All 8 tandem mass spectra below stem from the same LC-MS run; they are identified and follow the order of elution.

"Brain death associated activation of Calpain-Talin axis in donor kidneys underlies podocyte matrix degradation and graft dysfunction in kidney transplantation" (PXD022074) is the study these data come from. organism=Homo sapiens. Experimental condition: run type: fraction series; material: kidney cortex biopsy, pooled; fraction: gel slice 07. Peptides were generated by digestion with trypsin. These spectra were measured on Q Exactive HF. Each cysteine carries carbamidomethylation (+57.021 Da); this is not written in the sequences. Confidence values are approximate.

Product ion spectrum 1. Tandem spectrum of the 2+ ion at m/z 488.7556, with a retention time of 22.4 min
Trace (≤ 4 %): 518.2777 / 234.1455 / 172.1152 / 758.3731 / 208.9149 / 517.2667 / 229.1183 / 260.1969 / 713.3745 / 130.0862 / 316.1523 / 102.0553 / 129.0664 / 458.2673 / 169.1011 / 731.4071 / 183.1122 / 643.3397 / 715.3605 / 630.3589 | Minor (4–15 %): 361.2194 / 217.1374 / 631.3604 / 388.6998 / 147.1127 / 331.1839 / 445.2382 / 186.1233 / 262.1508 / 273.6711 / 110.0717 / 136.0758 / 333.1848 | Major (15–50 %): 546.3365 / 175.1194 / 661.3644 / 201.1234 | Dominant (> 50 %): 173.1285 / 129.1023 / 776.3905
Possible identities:
1) SLDDGKVSR: 99%
Mods: none
Monoisotopic mass: 975.4985 Da
Precursor error: -1.9 ppm
From protein: SEC23-interacting protein (SEC23IP, Q9Y6Y8)
Protein's organism: Homo sapiens
Explained peaks: {"173.1285": "a2", "776.3905": "y7", "546.3365": "y5", "175.1194": "y1", "661.3644": "y6", "201.1234": "b2", "361.2194": "y3", "388.6998": "y7++", "331.1839": "y6++", "445.2382": "y8++", "186.1233": "int GK", "262.1508": "y2", "273.6711": "y5++", "758.3731": "y7-H2O", "229.1183": "int LD", "316.1523": "b3", "183.1122": "b2-H2O", "715.3605": "b7"}

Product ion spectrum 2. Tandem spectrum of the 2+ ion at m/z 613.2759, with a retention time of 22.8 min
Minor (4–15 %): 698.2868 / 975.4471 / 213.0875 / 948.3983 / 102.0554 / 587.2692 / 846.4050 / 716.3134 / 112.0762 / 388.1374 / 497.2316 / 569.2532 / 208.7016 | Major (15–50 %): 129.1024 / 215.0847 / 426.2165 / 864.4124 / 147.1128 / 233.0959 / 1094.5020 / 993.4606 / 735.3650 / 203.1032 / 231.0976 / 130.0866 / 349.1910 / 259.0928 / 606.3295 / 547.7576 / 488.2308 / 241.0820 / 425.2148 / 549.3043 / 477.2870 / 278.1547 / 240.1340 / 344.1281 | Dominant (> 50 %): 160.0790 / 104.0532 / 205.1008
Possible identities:
1) MTEEEEKAMK: 99%
Mods: none
Monoisotopic mass: 1224.5366 Da
Precursor error: +0.5 ppm
From protein: Sodium/glucose cotransporter 1 (SLC5A1, P13866)
Protein's organism: Homo sapiens
Explained peaks: {"104.0532": "immonium M", "205.1008": "a2", "129.1024": "y1-H2O", "215.0847": "b2-H2O", "864.4124": "y7", "147.1128": "y1", "233.0959": "b2", "1094.5020": "y9", "993.4606": "y8", "735.3650": "y6", "203.1032": "int TE-CO", "231.0976": "int TE", "130.0866": "y1-NH3", "349.1910": "y3", "259.0928": "int EE", "606.3295": "y5", "547.7576": "y9++", "488.2308": "y8-H2O++", "241.0820": "int EE-H2O", "477.2870": "y4", "278.1547": "y2", "344.1281": "b3-H2O", "975.4471": "y8-H2O", "213.0875": "int TE-H2O", "948.3983": "b8", "102.0554": "immonium E", "846.4050": "y7-H2O", "388.1374": "int EEE", "497.2316": "y8++"}

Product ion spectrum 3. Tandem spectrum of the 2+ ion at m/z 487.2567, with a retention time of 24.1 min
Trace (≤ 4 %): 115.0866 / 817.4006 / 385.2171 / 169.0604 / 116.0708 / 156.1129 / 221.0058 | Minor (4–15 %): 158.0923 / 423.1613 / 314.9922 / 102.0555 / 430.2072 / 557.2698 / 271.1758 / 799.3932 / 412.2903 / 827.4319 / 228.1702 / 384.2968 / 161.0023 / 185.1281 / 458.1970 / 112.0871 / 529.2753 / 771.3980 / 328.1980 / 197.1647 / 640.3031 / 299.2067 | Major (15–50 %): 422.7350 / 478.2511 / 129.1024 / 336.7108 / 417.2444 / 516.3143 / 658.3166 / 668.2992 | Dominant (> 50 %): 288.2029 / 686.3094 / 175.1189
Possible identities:
1) EGDRVEIR: 99%
Mods: none
Monoisotopic mass: 972.4989 Da
Precursor error: -0.0 ppm
From protein: Cell surface glycoprotein MUC18 (MCAM, P43121)
Protein's organism: Homo sapiens
Explained peaks: {"288.2029": "y2", "686.3094": "b6", "175.1189": "y1", "422.7350": "y7++", "478.2511": "parent-H2O++", "336.7108": "y5++", "417.2444": "y3", "516.3143": "y4", "658.3166": "a6", "668.2992": "b6-H2O", "158.0923": "y1-NH3", "102.0555": "a1", "430.2072": "a4", "557.2698": "b5", "271.1758": "y2-NH3", "799.3932": "b7", "827.4319": "y7-NH3", "458.1970": "b4", "112.0871": "immonium R-NH3", "529.2753": "a5", "771.3980": "a7", "328.1980": "y5-NH3++", "385.2171": "y6-H2O++", "169.0604": "b2-H2O"}

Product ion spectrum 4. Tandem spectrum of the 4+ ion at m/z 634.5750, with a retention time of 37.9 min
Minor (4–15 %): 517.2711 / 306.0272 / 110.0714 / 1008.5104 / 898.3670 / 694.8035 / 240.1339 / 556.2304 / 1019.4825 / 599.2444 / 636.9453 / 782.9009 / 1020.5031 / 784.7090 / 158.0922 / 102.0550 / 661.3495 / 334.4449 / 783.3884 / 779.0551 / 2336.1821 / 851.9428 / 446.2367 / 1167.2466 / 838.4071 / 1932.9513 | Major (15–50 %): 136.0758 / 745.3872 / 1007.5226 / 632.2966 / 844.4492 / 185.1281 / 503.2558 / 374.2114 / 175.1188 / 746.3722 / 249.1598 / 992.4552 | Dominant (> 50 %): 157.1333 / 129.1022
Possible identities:
1) AINAKDQTEATQEKYVLEEAQR: 99%
Mods: none
Monoisotopic mass: 2534.2613 Da
Precursor error: +3.8 ppm
From protein: Oxysterol-binding protein-related protein 8 (OSBPL8, Q9BZF1)
Protein's organism: Homo sapiens
Explained peaks: {"157.1333": "a2", "136.0758": "immonium Y", "745.3872": "y6", "1007.5226": "y8", "632.2966": "y5", "844.4492": "y7", "185.1281": "b2", "503.2558": "y4", "374.2114": "y3", "175.1188": "y1", "746.3722": "y19+++", "1019.4825": "y17++", "782.9009": "y13++", "158.0922": "y1-NH3", "102.0550": "immonium E", "838.4071": "y14-H2O++"}

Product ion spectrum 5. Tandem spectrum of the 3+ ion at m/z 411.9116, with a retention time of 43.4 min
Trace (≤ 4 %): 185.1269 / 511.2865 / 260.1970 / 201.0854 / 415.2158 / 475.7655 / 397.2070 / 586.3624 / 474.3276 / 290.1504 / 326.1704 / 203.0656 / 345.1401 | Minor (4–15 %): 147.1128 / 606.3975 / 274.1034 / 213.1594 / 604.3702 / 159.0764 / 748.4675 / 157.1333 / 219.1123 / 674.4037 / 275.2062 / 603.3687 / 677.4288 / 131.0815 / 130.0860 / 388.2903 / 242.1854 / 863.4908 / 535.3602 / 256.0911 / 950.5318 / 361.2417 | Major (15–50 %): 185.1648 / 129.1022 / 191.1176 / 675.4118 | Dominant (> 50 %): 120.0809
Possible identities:
1) VLASDAAAFLKK: 99%
Mods: none
Monoisotopic mass: 1232.7129 Da
Precursor error: +0.1 ppm
From protein: Epidermal growth factor receptor substrate 15 (EPS15, P42566)
Protein's organism: Homo sapiens
Explained peaks: {"120.0809": "immonium F", "185.1648": "a2", "129.1022": "y1-H2O", "191.1176": "int AF-CO", "147.1128": "y1", "606.3975": "y5", "274.1034": "int ASD", "213.1594": "b2", "159.0764": "int AS", "748.4675": "y7", "157.1333": "int LA-CO", "219.1123": "int AF", "275.2062": "y2", "677.4288": "y6", "131.0815": "int AS-CO", "130.0860": "y1-NH3", "388.2903": "y3", "242.1854": "int LK", "863.4908": "y8", "535.3602": "y4", "256.0911": "int ASD-H2O", "950.5318": "y9", "185.1269": "int LA", "511.2865": "y10++", "475.7655": "y9++", "290.1504": "int AAF", "203.0656": "int SD", "345.1401": "int ASDA"}

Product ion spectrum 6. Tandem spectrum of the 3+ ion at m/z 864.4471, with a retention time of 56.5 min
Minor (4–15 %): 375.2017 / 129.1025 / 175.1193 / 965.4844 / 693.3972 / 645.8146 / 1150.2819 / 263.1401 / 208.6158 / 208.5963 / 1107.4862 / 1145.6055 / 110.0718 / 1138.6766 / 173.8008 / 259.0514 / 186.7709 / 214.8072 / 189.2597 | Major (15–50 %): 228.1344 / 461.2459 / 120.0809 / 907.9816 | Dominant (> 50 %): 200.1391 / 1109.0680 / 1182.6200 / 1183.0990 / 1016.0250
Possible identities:
1) NIFWTDSNLDRIEVAKLDGTQR: 90%
Mods: none
Monoisotopic mass: 2590.3140 Da
Precursor error: +2.1 ppm
From protein: Nidogen-1 (NID1, P14543)
Protein's organism: Homo sapiens
Explained peaks: {"200.1391": "a2", "1109.0680": "y19++", "1016.0250": "y18++", "228.1344": "b2", "461.2459": "y4", "120.0809": "immonium F", "907.9816": "y16++", "375.2017": "b3", "175.1193": "y1", "693.3972": "y12++"}

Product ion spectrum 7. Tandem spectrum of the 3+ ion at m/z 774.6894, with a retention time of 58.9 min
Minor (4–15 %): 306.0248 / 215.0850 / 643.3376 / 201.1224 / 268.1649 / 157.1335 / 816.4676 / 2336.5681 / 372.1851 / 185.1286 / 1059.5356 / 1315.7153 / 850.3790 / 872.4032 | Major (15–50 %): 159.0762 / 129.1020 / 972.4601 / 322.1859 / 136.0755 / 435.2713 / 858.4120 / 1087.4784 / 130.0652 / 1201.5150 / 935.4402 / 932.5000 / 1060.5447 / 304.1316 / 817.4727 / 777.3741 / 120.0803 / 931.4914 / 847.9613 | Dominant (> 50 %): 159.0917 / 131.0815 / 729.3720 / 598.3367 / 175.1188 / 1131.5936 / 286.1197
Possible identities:
1) SALGDKAYEWNDNEMYLFR: 99%
Mods: none
Monoisotopic mass: 2321.0423 Da
Precursor error: +1.8 ppm
From protein: Angiotensin-converting enzyme 2 (ACE2, Q9BYF1)
Protein's organism: Homo sapiens
Explained peaks: {"159.0917": "immonium W", "131.0815": "a2", "729.3720": "y5", "598.3367": "y4", "175.1188": "y1", "159.0762": "b2", "972.4601": "y7", "322.1859": "y2", "136.0755": "immonium Y", "435.2713": "y3", "858.4120": "y6", "1087.4784": "y8", "1201.5150": "y9", "935.4402": "b9", "120.0803": "immonium F", "643.3376": "b7", "157.1335": "int AL-CO", "372.1851": "int GDKA", "185.1286": "int AL"}

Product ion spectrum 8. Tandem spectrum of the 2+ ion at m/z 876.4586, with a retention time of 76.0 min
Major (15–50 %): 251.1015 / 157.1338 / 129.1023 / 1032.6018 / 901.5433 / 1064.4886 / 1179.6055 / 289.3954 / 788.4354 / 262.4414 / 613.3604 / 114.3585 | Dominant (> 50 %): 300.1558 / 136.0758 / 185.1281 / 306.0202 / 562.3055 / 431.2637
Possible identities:
1) ALDYEQMLLLMANVK: 90%
Mods: none
Monoisotopic mass: 1750.8998 Da
Precursor error: +1.6 ppm
From protein: Syndetin (VPS50, Q96JG6)
Protein's organism: Homo sapiens
Explained peaks: {"300.1558": "b3", "136.0758": "immonium Y", "185.1281": "b2", "562.3055": "y5", "431.2637": "y4", "157.1338": "a2", "129.1023": "y1-H2O", "1032.6018": "y9", "901.5433": "y8"}